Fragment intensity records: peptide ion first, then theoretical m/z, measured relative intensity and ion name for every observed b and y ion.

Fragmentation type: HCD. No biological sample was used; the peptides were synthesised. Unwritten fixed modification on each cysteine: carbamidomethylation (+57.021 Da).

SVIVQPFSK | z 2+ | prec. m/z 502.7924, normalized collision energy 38
mz:147.113 int:5 <y1>,
mz:187.108 int:35 <b2>,
mz:234.145 int:30 <y2>,
mz:300.192 int:7 <b3>,
mz:381.213 int:14 <y3>,
mz:478.266 int:100 <y4>,
mz:606.325 int:6 <y5>,
mz:705.393 int:16 <y6>,
mz:818.477 int:14 <y7>

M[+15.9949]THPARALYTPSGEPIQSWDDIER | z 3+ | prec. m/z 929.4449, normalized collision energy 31
mz:175.119 int:22 <y1>,
mz:249.090 int:7 <b2>,
mz:386.149 int:19 <b3>,
mz:391.192 int:10 <b7^2>,
mz:417.246 int:18 <y3>,
mz:447.734 int:20 <b8^2>,
mz:529.266 int:32 <b9^2>,
mz:532.273 int:23 <y4>,
mz:579.790 int:45 <b10^2>,
mz:628.316 int:4 <b11^2>,
mz:629.807 int:54 <y10^2>,
mz:647.299 int:15 <y5>,
mz:671.832 int:10 <b12^2>,
mz:700.343 int:11 <b13^2>,
mz:764.864 int:52 <b14^2>,
mz:781.377 int:9 <b7>,
mz:813.391 int:9 <b15^2>,
mz:814.881 int:26 <y14^2>,
mz:833.379 int:26 <y6>,
mz:865.405 int:12 <y15^2>,
mz:869.933 int:6 <b16^2>,
mz:894.461 int:14 <b8>,
mz:920.411 int:72 <y7>,
mz:1048.469 int:50 <y8>,
mz:1057.525 int:23 <b9>,
mz:1158.572 int:33 <b10>,
mz:1161.553 int:19 <y9>,
mz:1201.093 int:30 <y21^2>,
mz:1258.606 int:100 <y10>,
mz:1269.622 int:5 <y22^2>,
mz:1444.670 int:10 <y12>,
mz:1528.721 int:24 <b14>,
mz:1531.702 int:10 <y13>,
mz:1628.755 int:27 <y14>

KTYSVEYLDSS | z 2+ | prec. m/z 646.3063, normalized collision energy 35
mz:106.050 int:42 <y1>,
mz:193.082 int:100 <y2>,
mz:230.150 int:10 <b2>,
mz:308.109 int:10 <y3>,
mz:354.682 int:3 <b6^2>,
mz:393.213 int:9 <b3>,
mz:421.193 int:5 <y4>,
mz:480.245 int:7 <b4>,
mz:579.314 int:35 <b5>,
mz:584.256 int:4 <y5>,
mz:708.356 int:82 <b6>,
mz:871.420 int:72 <b7>,
mz:984.504 int:20 <b8>,
mz:1099.531 int:29 <b9>

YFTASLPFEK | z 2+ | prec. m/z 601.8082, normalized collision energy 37
mz:147.113 int:8 <y1>,
mz:276.155 int:22 <y2>,
mz:311.139 int:16 <b2>,
mz:412.187 int:4 <b3>,
mz:423.224 int:13 <y3>,
mz:483.224 int:1 <b4>,
mz:520.277 int:100 <y4>,
mz:633.361 int:7 <y5>,
mz:720.393 int:9 <y6>,
mz:791.430 int:7 <y7>,
mz:892.477 int:12 <y8>,
mz:1039.546 int:1 <y9>

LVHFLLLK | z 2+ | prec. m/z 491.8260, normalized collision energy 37
mz:147.113 int:93 <y1>,
mz:213.160 int:10 <b2>,
mz:260.197 int:44 <y2>,
mz:350.219 int:52 <b3>,
mz:373.281 int:19 <y3>,
mz:385.750 int:100 <y6^2>,
mz:435.284 int:13 <y7^2>,
mz:486.365 int:30 <y4>,
mz:497.287 int:46 <b4>,
mz:610.371 int:48 <b5>,
mz:633.433 int:49 <y5>,
mz:723.455 int:18 <b6>,
mz:770.492 int:38 <y6>,
mz:869.561 int:4 <y7>

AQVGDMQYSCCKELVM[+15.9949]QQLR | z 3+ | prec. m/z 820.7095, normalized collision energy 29
mz:175.119 int:7 <y1>,
mz:200.103 int:100 <b2>,
mz:288.203 int:3 <y2>,
mz:299.171 int:12 <b3>,
mz:416.262 int:3 <y3>,
mz:471.220 int:3 <b5>,
mz:544.320 int:7 <y4>,
mz:602.260 int:2 <b6>,
mz:691.356 int:13 <y5>,
mz:730.319 int:2 <b7>,
mz:740.857 int:3 <y11^2>,
mz:784.373 int:11 <y12^2>,
mz:790.424 int:7 <y6>,
mz:865.905 int:16 <y13^2>,
mz:903.508 int:8 <y7>,
mz:929.934 int:8 <y14^2>,
mz:995.454 int:15 <y15^2>,
mz:1032.551 int:8 <y8>,
mz:1052.968 int:6 <y16^2>,
mz:1081.479 int:44 <y17^2>,
mz:1131.013 int:42 <y18^2>,
mz:1480.707 int:2 <y11>,
mz:1567.739 int:2 <y12>

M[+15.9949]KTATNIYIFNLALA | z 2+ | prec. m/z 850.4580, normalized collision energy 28
mz:203.139 int:44 <y2>,
mz:276.138 int:15 <b2>,
mz:388.702 int:20 <b7^2>,
mz:470.234 int:61 <b8^2>,
mz:526.776 int:53 <b9^2>,
mz:600.310 int:44 <b10^2>,
mz:657.332 int:51 <b11^2>,
mz:663.313 int:16 <b6>,
mz:713.874 int:100 <b12^2>,
mz:749.392 int:18 <b13^2>,
mz:776.397 int:76 <b7>,
mz:939.460 int:77 <b8>,
mz:1052.544 int:73 <b9>,
mz:1199.613 int:22 <b10>,
mz:1313.656 int:23 <b11>,
mz:1497.777 int:19 <b13>

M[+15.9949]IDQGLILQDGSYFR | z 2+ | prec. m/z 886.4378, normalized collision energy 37
mz:175.119 int:27 <y1>,
mz:261.127 int:31 <b2>,
mz:322.187 int:7 <y2>,
mz:376.154 int:23 <b3>,
mz:561.234 int:10 <b5>,
mz:572.283 int:5 <y4>,
mz:629.304 int:100 <y5>,
mz:744.331 int:18 <y6>,
mz:872.390 int:27 <y7>,
mz:985.474 int:66 <y8>,
mz:1098.558 int:41 <y9>,
mz:1211.642 int:16 <y10>,
mz:1268.663 int:29 <y11>,
mz:1396.722 int:17 <y12>,
mz:1511.749 int:19 <y13>

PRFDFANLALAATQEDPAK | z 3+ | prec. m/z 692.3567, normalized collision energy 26
mz:147.113 int:8 <y1>,
mz:218.150 int:2 <y2>,
mz:254.161 int:2 <b2>,
mz:315.203 int:37 <y3>,
mz:332.166 int:1 <b5^2>,
mz:367.685 int:2 <b6^2>,
mz:394.693 int:6 <y7^2>,
mz:424.706 int:42 <b7^2>,
mz:430.230 int:13 <y4>,
mz:465.730 int:3 <y9^2>,
mz:481.248 int:70 <b8^2>,
mz:516.257 int:6 <b4>,
mz:516.767 int:84 <b9^2>,
mz:522.272 int:11 <y10^2>,
mz:557.791 int:2 <y11^2>,
mz:559.272 int:16 <y5>,
mz:573.309 int:43 <b10^2>,
mz:608.827 int:31 <b11^2>,
mz:644.346 int:8 <b12^2>,
mz:663.325 int:4 <b5>,
mz:687.331 int:31 <y6>,
mz:694.870 int:5 <b13^2>,
mz:734.362 int:12 <b6>,
mz:758.899 int:3 <b14^2>,
mz:788.378 int:79 <y7>,
mz:823.420 int:5 <b15^2>,
mz:848.405 int:69 <b7>,
mz:859.416 int:100 <y8>,
mz:880.934 int:11 <b16^2>,
mz:929.460 int:2 <b17^2>,
mz:930.453 int:93 <y9>,
mz:961.489 int:24 <b8>,
mz:964.979 int:2 <b18^2>,
mz:989.505 int:2 <y18^2>,
mz:1032.526 int:83 <b9>,
mz:1043.537 int:64 <y10>,
mz:1114.574 int:22 <y11>,
mz:1145.610 int:19 <b10>,
mz:1216.647 int:8 <b11>,
mz:1227.658 int:2 <y12>,
mz:1287.684 int:5 <b12>

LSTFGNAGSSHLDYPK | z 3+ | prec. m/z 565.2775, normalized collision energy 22
mz:201.123 int:22 <b2>,
mz:244.166 int:4 <y2>,
mz:302.171 int:2 <b3>,
mz:386.703 int:1 <y6^2>,
mz:407.229 int:5 <y3>,
mz:449.239 int:1 <b4>,
mz:473.735 int:1 <y8^2>,
mz:502.246 int:4 <y9^2>,
mz:522.256 int:1 <y4>,
mz:537.764 int:5 <y10^2>,
mz:594.786 int:9 <y11^2>,
mz:623.297 int:61 <y12^2>,
mz:635.340 int:1 <y5>,
mz:644.302 int:1 <b13^2>,
mz:696.831 int:60 <y13^2>,
mz:747.355 int:100 <y14^2>,
mz:748.362 int:6 <b8>,
mz:772.399 int:1 <y6>,
mz:790.871 int:58 <y15^2>,
mz:859.431 int:2 <y7>,
mz:946.463 int:2 <y8>,
mz:1003.484 int:5 <y9>,
mz:1074.521 int:1 <y10>

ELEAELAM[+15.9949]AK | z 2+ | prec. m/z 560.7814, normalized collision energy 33
mz:147.113 int:7 <y1>,
mz:218.150 int:19 <y2>,
mz:243.134 int:54 <b2>,
mz:275.157 int:2 <y5^2>,
mz:365.185 int:39 <y3>,
mz:372.177 int:12 <b3>,
mz:375.197 int:2 <y7^2>,
mz:436.222 int:91 <y4>,
mz:439.718 int:1 <y8^2>,
mz:443.214 int:8 <b4>,
mz:549.307 int:97 <y5>,
mz:572.256 int:3 <b5>,
mz:678.349 int:74 <y6>,
mz:749.386 int:100 <y7>,
mz:878.429 int:72 <y8>,
mz:991.513 int:2 <y9>